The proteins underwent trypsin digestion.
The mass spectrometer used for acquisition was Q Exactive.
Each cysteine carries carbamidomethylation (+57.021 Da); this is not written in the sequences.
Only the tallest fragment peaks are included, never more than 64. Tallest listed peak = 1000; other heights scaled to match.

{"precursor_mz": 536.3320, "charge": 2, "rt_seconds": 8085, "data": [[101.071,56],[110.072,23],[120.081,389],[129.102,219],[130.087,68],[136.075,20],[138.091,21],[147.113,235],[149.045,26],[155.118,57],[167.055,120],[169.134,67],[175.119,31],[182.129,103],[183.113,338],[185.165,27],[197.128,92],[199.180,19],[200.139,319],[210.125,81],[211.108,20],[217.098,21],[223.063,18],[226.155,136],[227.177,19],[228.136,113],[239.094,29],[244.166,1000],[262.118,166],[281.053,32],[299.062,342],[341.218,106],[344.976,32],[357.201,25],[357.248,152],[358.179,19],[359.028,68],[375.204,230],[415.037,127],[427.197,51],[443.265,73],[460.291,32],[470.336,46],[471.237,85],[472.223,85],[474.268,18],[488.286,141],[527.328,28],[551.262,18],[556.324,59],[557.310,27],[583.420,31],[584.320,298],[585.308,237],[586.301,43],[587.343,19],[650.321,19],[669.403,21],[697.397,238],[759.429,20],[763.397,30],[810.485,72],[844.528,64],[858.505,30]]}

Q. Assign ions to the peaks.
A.
- 147.113: y1
- 244.166: y2
- 357.248: y3
- 470.336: y4
- 583.420: y5
- 844.528: y7
- 228.136: b2
- 375.204: b3
- 129.102: y1-H2O
- 130.087: y1-NH3
- 226.155: y2-H2O
- 210.125: b2-H2O
- 211.108: b2-NH3
- 358.179: b3-NH3
- 471.237: b4-H2O
- 472.223: b4-NH3
- 584.320: b5-H2O
- 585.308: b5-NH3
- 697.397: b6-H2O
- 810.485: b7-H2O
- 101.071: a1
- 200.139: a2
- 527.328: prec-H2O^2
- 199.180: int. LI-CO
- 227.177: int. LI
- 262.118: int. FN
- 341.218: int. NLI
- 488.286: int. FNLI
- 120.081: imm(F)

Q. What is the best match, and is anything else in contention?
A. QVFNLIIPK, very strong, 99%

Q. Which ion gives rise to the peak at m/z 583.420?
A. m/z 583.420 is labelled y5, which refers to the last 5 residues (LIIPK), charge 1+.

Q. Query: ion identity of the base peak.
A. m/z 244.166 is assigned as y2, that is, the last 2 residues (PK), charge 1+.

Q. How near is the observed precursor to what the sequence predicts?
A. Theoretical m/z = 536.3317, thus error = +0.6 ppm.